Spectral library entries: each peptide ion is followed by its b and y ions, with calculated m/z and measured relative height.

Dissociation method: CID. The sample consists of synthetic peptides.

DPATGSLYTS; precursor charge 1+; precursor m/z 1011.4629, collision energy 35
385.1718 ... 10 [b4+]
442.1932 ... 20 [b5+]
529.2253 ... 60 [b6+]
627.2985 ... 30 [y6+]
642.3093 ... 280 [b7+]
728.3461 ... 110 [y7+]
799.3832 ... 50 [y8+]
805.3727 ... 999 [b8+]
896.4360 ... 30 [y9+]
906.4203 ... 909 [b9+]

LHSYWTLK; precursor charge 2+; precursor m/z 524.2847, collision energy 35
251.1503 ... 440 [b2+]
338.1823 ... 40 [b3+]
361.2445 ... 20 [y3+]
467.7427 ... 549 [y7++]
501.2456 ... 10 [b4+]
547.3239 ... 20 [y4+]
687.3250 ... 10 [b5+]
710.3872 ... 120 [y5+]
788.3726 ... 20 [b6+]
797.4192 ... 999 [y6+]
901.4567 ... 40 [b7+]
934.4781 ... 10 [y7+]

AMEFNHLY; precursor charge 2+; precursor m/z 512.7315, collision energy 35
182.0812 ... 180 [y1+]
203.0849 ... 310 [b2+]
295.1652 ... 50 [y2+]
332.1275 ... 160 [b3+]
365.6525 ... 50 [b6++]
411.6927 ... 70 [y6++]
422.1945 ... 110 [b7++]
432.2242 ... 80 [y3+]
477.2129 ... 160 [y7++]
479.1959 ... 60 [b4+]
546.2671 ... 160 [y4+]
593.2388 ... 20 [b5+]
693.3355 ... 450 [y5+]
730.2977 ... 60 [b6+]
822.3781 ... 999 [y6+]
843.3818 ... 310 [b7+]
953.4186 ... 10 [y7+]

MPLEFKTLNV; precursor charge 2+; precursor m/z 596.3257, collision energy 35
229.1005 ... 30 [b2+]
232.1292 ... 50 [y2+]
342.1846 ... 160 [b3+]
361.2158 ... 10 [y6++]
446.2609 ... 30 [y4+]
471.2272 ... 170 [b4+]
480.7648 ... 10 [b8++]
482.2791 ... 70 [y8++]
530.8055 ... 999 [y9++]
537.7863 ... 60 [b9++]
574.3559 ... 230 [y5+]
618.2956 ... 70 [b5+]
721.4243 ... 360 [y6+]
746.3906 ... 50 [b6+]
847.4382 ... 40 [b7+]
850.4669 ... 280 [y7+]
960.5223 ... 130 [b8+]
963.5510 ... 240 [y8+]
1060.6038 ... 150 [y9+]
1074.5652 ... 30 [b9+]